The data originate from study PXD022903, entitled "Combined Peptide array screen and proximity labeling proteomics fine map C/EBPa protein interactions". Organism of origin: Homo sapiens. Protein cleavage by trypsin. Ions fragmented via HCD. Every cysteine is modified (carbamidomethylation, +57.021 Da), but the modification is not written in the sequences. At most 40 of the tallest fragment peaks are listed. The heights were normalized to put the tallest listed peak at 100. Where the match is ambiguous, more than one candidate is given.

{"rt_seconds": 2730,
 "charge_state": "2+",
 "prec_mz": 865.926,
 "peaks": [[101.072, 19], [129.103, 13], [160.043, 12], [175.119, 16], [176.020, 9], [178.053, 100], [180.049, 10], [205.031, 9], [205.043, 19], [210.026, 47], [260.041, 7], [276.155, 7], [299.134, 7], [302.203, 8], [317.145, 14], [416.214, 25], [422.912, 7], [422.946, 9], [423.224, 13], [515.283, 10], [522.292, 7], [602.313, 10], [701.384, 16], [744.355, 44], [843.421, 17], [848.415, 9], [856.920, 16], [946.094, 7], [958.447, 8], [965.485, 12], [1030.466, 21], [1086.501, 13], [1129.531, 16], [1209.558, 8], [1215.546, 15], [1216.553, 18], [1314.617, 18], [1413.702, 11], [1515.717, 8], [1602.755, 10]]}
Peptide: KSSGEIVYCGQVFEK [0.99]
Calculated monoisotopic mass: 1729.8345 Da
Bond coverage: 7 of 14
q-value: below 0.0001
Order not shown by the fragments: S3-I6, Y8-Q11, E14-K15
Fragment ions:
101.072,imm. Q
129.103,y1-18
276.155,y2
423.224,y3
522.292,y4
602.313,b6
701.384,b7
856.920,parent-18^2+
1030.466,y8
1129.531,y9
1209.558,b11
1515.717,y13
1602.755,y14